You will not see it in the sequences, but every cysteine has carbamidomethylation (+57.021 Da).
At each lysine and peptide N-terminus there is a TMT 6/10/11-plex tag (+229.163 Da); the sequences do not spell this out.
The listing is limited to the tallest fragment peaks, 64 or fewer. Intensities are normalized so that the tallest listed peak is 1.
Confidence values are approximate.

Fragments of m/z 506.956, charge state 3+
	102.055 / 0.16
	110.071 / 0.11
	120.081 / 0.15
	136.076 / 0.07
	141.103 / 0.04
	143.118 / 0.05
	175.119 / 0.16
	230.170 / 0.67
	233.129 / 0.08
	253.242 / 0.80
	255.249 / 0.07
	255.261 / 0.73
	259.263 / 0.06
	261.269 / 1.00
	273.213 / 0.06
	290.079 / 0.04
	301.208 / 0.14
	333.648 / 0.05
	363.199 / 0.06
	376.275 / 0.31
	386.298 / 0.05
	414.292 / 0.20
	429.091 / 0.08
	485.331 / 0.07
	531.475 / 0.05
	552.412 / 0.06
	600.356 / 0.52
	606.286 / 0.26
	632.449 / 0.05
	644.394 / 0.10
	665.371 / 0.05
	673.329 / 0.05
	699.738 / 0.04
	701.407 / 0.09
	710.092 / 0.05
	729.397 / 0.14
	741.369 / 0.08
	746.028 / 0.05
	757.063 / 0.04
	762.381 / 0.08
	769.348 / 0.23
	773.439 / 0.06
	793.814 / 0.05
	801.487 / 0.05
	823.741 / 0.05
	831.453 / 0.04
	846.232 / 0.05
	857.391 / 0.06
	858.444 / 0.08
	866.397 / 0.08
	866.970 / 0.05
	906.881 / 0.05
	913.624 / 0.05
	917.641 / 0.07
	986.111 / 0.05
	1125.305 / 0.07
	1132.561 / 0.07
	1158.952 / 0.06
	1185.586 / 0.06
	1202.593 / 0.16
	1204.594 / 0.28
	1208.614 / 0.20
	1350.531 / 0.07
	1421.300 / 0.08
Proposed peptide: AIADEEERK (very strong, 99%)
Elemental formula: C59[13C]8H113N15[15N]2O22; Theoretical neutral mass: 1517.8455 Da; Intensity explained: 30%; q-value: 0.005; Species: Mytilus galloprovincialis; Measured neutral mass: 1517.846 Da
Assigned peaks: 102.055 immonium E, 230.170 tag ion, 273.213 a(1)+, 301.208 b(1)+, 376.275 y(1)+, 386.298 a(2)+, 414.292 b(2)+, 485.331 b(3)+, 600.356 b(4)+, 644.394 y(3)-NH3+, 701.407 a(5)+, 729.397 b(5)+, 773.439 y(4)-NH3+, 858.444 b(6)+

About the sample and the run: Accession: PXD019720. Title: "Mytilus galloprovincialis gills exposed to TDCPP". This one is from Mytilus galloprovincialis. Sample conditions: run type: fraction series; material: gills; mixed conditions: control, solvent control (acetone) and TDCPP 10 µg/L at 7 and 28 days; extract: high pH reversed-phase peptide fraction; fraction: fraction 1. Digestion of the proteins employed trypsin. Mass spectrometer used: LTQ Orbitrap Elite.